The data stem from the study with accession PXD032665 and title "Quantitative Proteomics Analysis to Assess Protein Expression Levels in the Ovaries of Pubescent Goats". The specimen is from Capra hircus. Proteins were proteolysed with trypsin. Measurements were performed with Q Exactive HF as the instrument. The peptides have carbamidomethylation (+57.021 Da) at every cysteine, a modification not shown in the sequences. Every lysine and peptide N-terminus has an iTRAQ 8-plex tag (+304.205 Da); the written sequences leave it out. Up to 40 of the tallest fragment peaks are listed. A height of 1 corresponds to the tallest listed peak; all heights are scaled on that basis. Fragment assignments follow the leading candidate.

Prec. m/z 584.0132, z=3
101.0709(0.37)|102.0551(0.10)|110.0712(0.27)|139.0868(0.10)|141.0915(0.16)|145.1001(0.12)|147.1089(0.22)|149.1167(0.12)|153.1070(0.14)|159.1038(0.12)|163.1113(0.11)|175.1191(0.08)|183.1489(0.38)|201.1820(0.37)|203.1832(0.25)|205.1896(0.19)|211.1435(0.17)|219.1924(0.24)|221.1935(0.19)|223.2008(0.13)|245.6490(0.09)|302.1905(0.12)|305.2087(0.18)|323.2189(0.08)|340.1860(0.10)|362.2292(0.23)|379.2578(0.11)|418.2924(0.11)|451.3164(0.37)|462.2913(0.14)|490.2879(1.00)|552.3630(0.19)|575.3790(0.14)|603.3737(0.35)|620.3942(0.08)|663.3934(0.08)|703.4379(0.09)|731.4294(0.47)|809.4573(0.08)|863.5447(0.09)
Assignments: y1 +K = 451.3164; y2 +T = 552.3630; y4 +EQ = 809.4573; b1 +G = 362.2292; b2 +Q = 490.2879; b3 +L = 603.3737; b4 +Q = 731.4294; y3-NH3 = 663.3934; a2 = 462.2913; a3 = 575.3790; a4 = 703.4379; PLE internal = 340.1860; Q immonium = 101.0709; E immonium = 102.0551; cleaved tag = 305.2087
Ranking:
* GQLQPLEQTK | 0.99
Formula: C63[13C]14H132N20[15N]2O23; Calculated monoisotopic mass: 1749.0246 Da; Mass error: -3.9 ppm; Explained intensity: 49%; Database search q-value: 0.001; Neutral mass: 1749.018 Da; Residues the ladder does not order: P5-L6, E7-Q8